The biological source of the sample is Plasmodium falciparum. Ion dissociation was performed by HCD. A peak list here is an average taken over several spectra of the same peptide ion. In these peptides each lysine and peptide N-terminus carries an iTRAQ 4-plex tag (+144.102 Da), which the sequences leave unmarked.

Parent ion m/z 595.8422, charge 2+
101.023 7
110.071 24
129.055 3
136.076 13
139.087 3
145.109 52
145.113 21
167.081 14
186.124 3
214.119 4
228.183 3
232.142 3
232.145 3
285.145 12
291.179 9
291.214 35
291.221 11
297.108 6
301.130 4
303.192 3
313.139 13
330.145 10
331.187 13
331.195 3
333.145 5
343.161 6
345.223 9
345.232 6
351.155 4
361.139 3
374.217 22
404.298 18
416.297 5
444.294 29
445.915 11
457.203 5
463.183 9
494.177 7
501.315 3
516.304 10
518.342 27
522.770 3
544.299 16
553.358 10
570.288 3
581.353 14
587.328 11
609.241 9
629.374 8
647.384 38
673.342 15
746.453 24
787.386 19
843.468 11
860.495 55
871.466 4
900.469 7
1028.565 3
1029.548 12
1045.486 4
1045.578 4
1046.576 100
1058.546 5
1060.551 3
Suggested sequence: WNVENIK
Confidence: almost certain, 99%
Calculated monoisotopic mass: 1189.6699 Da; Matched intensity: 45%; Bond coverage: 6 of 6; Order taken from the database: none
Annotation:
tag ion: 145.109
y1: 291.214
a1: 303.192
b1: 331.187
int NVE: 343.161
y2: 404.298
int NVEN: 457.203
y3-17: 501.315
a3: 516.304
y3: 518.342
b3: 544.299
precursor-17^2+: 587.328
y4-18: 629.374
y4: 647.384
b4: 673.342
y5: 746.453
b5: 787.386
y6-17: 843.468
y6: 860.495
b6: 900.469